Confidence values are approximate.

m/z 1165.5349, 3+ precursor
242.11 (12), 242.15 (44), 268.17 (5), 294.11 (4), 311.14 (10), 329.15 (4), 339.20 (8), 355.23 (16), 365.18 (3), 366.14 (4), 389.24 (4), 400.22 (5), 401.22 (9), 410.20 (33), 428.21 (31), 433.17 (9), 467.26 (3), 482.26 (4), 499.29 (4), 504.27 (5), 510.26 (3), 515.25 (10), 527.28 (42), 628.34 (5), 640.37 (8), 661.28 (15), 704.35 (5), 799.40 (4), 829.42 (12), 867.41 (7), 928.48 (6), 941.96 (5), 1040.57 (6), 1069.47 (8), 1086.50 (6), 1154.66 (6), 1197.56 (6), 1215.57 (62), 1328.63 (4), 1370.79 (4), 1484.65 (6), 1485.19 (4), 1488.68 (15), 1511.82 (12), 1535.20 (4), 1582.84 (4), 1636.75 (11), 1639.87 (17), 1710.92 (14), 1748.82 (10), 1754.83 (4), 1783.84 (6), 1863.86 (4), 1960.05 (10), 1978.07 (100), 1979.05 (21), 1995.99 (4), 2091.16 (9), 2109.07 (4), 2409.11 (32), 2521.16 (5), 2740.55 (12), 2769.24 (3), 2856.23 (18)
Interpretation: (cam)-SPSVVISDDEPGYDLDLFC(cam)IPNHYAEDLEK
Estimated probability: 0.70
Lower-ranked matches: none
Observed mass: 3493.583 Da
Assignments:
242.11 → b2+
311.14 → b3-H2O+
329.15 → b3+
389.24 → y3+
400.22 → a4+
410.20 → b4-H2O+
428.21 → b4+
433.17 → internal-PGYD
499.29 → a5+
504.27 → y4+
527.28 → b5+
640.37 → b6+
661.28 → internal-PGYDLD
704.35 → y6+
867.41 → y7+
1086.50 → b10+
1197.56 → y10-H2O+
1215.57 → y10+
1484.65 → y25++
1488.68 → y12+
1748.82 → y14+
1863.86 → y15+
2409.11 → y20+

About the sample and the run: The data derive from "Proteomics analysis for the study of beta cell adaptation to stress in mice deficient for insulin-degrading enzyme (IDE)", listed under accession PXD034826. Species: Mus musculus. Conditions of this sample: strain: NOD; material: pancreatic islets. Digestion was done with trypsin. MS used: timsTOF. The software merged each recognised isotope cluster into one peak at charge 1.